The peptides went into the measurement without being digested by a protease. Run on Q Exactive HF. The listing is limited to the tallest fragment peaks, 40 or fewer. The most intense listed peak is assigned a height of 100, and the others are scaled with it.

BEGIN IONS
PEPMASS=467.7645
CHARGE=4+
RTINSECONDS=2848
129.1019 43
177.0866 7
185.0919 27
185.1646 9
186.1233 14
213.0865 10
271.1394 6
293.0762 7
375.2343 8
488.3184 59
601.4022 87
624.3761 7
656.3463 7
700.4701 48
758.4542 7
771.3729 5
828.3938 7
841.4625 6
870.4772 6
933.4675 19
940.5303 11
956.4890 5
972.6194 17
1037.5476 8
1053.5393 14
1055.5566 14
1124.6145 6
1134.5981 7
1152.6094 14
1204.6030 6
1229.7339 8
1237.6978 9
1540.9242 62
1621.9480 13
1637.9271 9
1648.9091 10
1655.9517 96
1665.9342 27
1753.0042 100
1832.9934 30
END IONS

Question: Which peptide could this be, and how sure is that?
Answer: DPDGQRNLSGKVILRVT (99%)

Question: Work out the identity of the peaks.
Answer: 375.23 [y3]; 488.32 [y4]; 601.40 [y5]; 700.47 [y6]; 972.62 [y9]; 1540.92 [y14]; 1655.95 [y15]; 1753.00 [y16]; 213.09 [b2]; 1637.93 [y15-H2O]; 185.09 [a2]; 186.12 [GK internal]

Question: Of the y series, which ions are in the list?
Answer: y3, y4, y5, y6, y9, y14, y15 and y16.

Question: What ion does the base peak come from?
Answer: The peak at m/z 1753.0042 comes from y16, that is, the last 16 residues (PDGQRNLSGKVILRVT), charge 1+.

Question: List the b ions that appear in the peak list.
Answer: b2.